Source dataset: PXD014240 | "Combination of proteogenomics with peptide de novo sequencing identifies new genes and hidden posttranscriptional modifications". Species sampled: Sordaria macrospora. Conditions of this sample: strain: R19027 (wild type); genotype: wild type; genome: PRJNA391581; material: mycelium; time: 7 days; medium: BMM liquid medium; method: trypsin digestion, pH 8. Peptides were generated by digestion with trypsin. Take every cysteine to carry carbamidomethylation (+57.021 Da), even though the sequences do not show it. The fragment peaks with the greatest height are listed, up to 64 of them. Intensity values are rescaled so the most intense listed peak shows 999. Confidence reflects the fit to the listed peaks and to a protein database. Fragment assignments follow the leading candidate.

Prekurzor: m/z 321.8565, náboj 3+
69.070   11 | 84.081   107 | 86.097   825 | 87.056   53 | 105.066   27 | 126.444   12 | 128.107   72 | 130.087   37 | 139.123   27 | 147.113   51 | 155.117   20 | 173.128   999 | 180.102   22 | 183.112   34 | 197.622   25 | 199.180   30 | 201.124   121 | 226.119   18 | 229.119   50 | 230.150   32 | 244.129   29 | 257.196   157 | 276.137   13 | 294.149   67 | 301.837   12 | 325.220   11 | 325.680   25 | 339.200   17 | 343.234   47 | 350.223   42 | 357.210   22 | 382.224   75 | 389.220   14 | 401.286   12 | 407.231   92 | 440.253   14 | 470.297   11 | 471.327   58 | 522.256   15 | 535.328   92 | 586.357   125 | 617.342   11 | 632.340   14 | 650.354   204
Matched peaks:
y1 147.113
y2 294.149
y3 407.231
y4 535.328
y5 650.354
y5(2+) 325.680
y6(2+) 382.224
b2 201.124
y1-NH3 130.087
y2-CH4SO 230.150
y2-H2O 276.137
y3-CH4SO 343.234
y3-H2O 389.220
y4-CH4SO 471.327
y5-CH4SO 586.357
y5-H2O 632.340
y6-CH4SO(2+) 350.223
b2-H2O 183.112
a2 173.128
int(LD) 229.119
int(DK) 244.129
int(LDK) 357.210
int(ILDK) 470.297
imm K-NH3 84.081
imm L/I 86.097
Peptide: SILDKLM[+15.9949]K
Certainty: 0.99
Mods: oxidation on M7
Chemical formula: C42H78N10O13S
Calculated monoisotopic mass: 962.5471 Da
Intensity explained: 85%
Bond coverage: 6 of 7
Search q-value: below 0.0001
Protein match: eIF-2-alpha kinase activator GCN1 (SMACR_07644, A0A8S8ZWV6)
Stretches of unproven order: S1-I2